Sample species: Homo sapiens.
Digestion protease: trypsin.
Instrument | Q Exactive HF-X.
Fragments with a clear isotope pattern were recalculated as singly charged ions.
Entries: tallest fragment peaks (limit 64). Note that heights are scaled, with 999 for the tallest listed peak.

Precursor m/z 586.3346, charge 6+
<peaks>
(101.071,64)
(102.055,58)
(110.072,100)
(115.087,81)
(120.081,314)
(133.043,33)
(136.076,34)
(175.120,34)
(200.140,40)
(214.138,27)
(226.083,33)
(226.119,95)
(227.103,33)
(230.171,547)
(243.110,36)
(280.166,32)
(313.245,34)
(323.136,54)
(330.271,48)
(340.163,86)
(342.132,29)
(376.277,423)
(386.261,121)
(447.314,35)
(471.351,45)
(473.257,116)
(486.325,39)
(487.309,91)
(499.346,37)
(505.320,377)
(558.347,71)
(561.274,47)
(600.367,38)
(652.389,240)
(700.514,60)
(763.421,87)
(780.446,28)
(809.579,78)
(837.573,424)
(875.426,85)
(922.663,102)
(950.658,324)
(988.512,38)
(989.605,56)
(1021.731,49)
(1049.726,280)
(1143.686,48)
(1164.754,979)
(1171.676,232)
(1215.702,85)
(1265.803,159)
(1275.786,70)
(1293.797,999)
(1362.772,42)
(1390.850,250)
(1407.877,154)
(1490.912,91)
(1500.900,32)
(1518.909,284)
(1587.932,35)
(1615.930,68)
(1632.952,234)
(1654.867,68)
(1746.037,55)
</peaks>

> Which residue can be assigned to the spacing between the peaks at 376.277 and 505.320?
The difference is 129.043, which corresponds to glutamate (E), residue mass 129.043.

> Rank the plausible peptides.
(tmt)-LK(tmt)HLVDEPQNLIK(tmt)QNC(cam)DQFEK(tmt), probability 99%

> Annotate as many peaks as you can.
376.277	y1
505.320	y2
652.389	y3
780.446	y4
1654.867	y9
700.514	b2
837.573	b3
950.658	b4
1049.726	b5
1164.754	b6
1293.797	b7
1390.850	b8
1518.909	b9
1632.952	b10
1746.037	b11
487.309	y2-18
763.421	y4-17
1275.786	b7-18
1500.900	b9-18
1615.930	b10-17
809.579	a3
922.663	a4
1021.731	a5
1265.803	a7
1490.912	a9
226.119	internal-PQ
227.103	internal-EP
243.110	internal-QN
340.163	internal-PQN
342.132	internal-DEP
471.351	internal-IK(tmt)
486.325	internal-K(tmt)Q
600.367	internal-K(tmt)QN
101.071	immonium Q
102.055	immonium E
110.072	immonium H
120.081	immonium F
133.043	immonium C(cam)
230.171	cleaved tag